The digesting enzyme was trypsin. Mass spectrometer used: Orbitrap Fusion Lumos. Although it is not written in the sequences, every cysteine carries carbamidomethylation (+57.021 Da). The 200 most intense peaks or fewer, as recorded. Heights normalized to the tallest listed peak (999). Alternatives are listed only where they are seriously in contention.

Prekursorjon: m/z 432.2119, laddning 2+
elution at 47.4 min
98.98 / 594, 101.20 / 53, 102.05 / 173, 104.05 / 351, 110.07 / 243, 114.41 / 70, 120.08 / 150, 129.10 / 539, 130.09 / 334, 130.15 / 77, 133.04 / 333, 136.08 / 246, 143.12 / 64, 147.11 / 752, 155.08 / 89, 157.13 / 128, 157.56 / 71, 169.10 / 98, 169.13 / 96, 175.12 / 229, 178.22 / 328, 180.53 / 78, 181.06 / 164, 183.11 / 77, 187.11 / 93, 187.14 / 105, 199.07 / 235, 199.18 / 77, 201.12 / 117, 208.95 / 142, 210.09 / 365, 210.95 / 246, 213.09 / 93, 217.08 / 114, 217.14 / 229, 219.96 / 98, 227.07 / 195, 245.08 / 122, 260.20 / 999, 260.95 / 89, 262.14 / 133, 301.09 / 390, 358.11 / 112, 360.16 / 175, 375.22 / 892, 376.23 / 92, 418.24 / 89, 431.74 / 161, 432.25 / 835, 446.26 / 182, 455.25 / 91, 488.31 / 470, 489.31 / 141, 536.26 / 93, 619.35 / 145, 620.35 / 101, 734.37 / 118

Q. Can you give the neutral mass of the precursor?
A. 862.409 Da. Working: subtract the proton mass 1.00728 from the m/z, then multiply by 2.

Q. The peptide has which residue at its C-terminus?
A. Lysine [K].

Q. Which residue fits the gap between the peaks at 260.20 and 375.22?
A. Gap: 115.02 | Match: aspartate (D) | Residue mass: 115.03

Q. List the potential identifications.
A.
1. EDMIDIK (firm)

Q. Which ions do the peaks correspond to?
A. 147.11 [y1] | 260.20 [y2] | 375.22 [y3] | 488.31 [y4] | 619.35 [y5] | 734.37 [y6] | 245.08 [b2] | 129.10 [y1-H2O] | 130.09 [y1-NH3] | 227.07 [b2-H2O] | 358.11 [b3-H2O] | 102.05 [a1] | 217.08 [a2] | 360.16 [int DMI] | 104.05 [imm(M)] | 376.23 [y3 iso1] | 489.31 [y4 iso1]

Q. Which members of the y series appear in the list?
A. y1, y2, y3, y4, y5 and y6.

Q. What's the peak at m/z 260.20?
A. For m/z 260.20, the assignment is y2: the last 2 residues (IK), charge 1+.